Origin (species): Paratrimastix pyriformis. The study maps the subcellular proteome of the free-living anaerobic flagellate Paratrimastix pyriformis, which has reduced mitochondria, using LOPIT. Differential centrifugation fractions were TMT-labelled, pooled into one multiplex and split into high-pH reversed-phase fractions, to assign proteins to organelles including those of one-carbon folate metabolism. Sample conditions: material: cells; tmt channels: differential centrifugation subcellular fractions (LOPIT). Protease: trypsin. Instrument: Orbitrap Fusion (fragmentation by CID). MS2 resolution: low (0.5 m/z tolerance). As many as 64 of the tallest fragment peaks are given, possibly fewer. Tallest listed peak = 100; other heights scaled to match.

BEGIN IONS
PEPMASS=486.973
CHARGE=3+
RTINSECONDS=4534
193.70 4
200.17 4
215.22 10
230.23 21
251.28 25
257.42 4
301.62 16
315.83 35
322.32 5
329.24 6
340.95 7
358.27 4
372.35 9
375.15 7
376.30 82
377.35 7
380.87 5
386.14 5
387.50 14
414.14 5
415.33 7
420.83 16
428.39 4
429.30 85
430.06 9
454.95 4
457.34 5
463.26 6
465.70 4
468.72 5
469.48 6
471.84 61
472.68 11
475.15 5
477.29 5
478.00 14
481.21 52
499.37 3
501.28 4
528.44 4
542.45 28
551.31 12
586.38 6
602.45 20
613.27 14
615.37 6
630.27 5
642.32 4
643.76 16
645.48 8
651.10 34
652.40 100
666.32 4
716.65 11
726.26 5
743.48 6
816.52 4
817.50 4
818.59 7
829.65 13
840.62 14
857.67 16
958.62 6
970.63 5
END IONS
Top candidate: [TMT6plex]-RDELNIIK[TMT6plex] (prob. 99%)
Modified residues: a TMT 6/10/11-plex tag on the N-terminus and a TMT 6/10/11-plex tag on K8; Formula: C59[13C]8H117N15[15N]2O18; Intensity explained: 46%; Protein match: Dynein heavy chain 8 (PAPYR_5947, A0ABQ8ULL9); Species: Paratrimastix pyriformis
Annotation: [(251.28, "b2++"), (315.83, "b3++"), (372.35, "b4++"), (376.30, "y1"), (377.35, "y1 isotope"), (415.33, "y5++"), (429.30, "b5++"), (481.21, "prec-H2O+++"), (501.28, "b2"), (542.45, "b7++"), (602.45, "y3 or a3"), (613.27, "b3-NH3"), (630.27, "b3"), (716.65, "y4"), (743.48, "b4"), (829.65, "y5"), (857.67, "b5"), (958.62, "y6"), (970.63, "b6")]